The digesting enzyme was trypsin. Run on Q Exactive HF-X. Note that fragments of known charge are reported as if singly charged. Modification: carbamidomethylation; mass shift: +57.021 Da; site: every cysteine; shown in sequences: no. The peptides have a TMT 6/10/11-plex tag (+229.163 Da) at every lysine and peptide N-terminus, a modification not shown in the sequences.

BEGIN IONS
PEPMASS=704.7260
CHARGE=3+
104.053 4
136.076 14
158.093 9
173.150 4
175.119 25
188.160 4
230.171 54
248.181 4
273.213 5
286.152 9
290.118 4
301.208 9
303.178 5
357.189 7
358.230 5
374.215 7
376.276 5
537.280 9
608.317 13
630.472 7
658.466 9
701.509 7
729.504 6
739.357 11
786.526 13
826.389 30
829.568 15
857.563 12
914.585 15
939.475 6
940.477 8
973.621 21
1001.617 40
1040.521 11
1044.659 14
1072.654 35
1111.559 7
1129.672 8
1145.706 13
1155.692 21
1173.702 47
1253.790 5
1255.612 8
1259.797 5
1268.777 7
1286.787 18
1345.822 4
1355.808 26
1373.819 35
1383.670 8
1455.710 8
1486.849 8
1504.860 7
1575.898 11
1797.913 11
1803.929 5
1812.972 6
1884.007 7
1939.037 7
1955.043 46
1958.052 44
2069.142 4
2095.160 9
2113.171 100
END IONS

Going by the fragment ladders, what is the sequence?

Precursor (3+) at m/z 704.7260: neutral mass 2111.156 Da.

y ladder, read from the C-terminal end, beginning with water plus a proton (19.018):
y1 175.119: +156.101 = R
y? 303.178: +128.059 = a gap, perhaps Q, or A + G
y? 374.215: +71.037 = A
y? 537.280: +163.065 = Y
y? 608.317: +71.037 = A
y? 739.357: +131.040 = M
y? 826.389: +87.032 = S
y? 939.475: +113.086 = L/I
y? 1040.521: +101.046 = T
y? 1111.559: +71.038 = A
y? 1255.612: +144.053 = a gap, perhaps G + S
y? 1383.670: +128.058 = a gap, perhaps Q, or A + G
Gap between the last y ion and the whole peptide (MH+): 728.49 = an unread stretch

b fragments, read from the N-terminus, starting with one proton (1.007):
b1 301.208: +300.201 = A with the terminal +229.16
b2 658.466: +357.258 = K(+229.16)
b3 729.504: +71.038 = A
b4 786.526: +57.022 = G
b5 857.563: +71.037 = A
b6 914.585: +57.022 = G
b7 1001.617: +87.032 = S
b8 1072.654: +71.037 = A
b9 1173.702: +101.048 = T
b10 1286.787: +113.085 = L/I
b11 1373.819: +87.032 = S
b12 1504.860: +131.041 = M
b13 1575.898: +71.038 = A

Reading, N- to C-terminus: AKAGAGSATLSMAYA<gap 128.059>R (unresolved stretches are given as masses). Each L may be isoleucine.

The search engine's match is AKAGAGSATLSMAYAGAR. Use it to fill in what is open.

128.059: GA, 128.059 by calculation
Its calculated mass is 2111.156 Da, and the precursor gives 2111.156.

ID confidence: 99%
Ion assignments:
104.053 imm(M)
136.076 imm(Y)
158.093 y1-NH3+
175.119 y1+
230.171 tag ion
273.213 a1+
286.152 y3-NH3+
290.118 internal SMA
301.208 b1+
303.178 y3+
357.189 y4-NH3+
374.215 y4+
537.280 y5+
608.317 y6+
630.472 a2+
658.466 b2+
701.509 a3+
729.504 b3+
739.357 y7+
786.526 b4+
826.389 y8+
829.568 a5+
857.563 b5+
914.585 b6+
939.475 y9+
973.621 a7+
1001.617 b7+
1040.521 y10+
1044.659 a8+
1072.654 b8+
1111.559 y11+
1145.706 a9+
1155.692 b9-H2O+
1173.702 b9+
1255.612 y13+
1268.777 b10-H2O+
1286.787 b10+
1345.822 a11+
1355.808 b11-H2O+
1373.819 b11+
1383.670 y15+
1486.849 b12-H2O+
1504.860 b12+
1575.898 b13+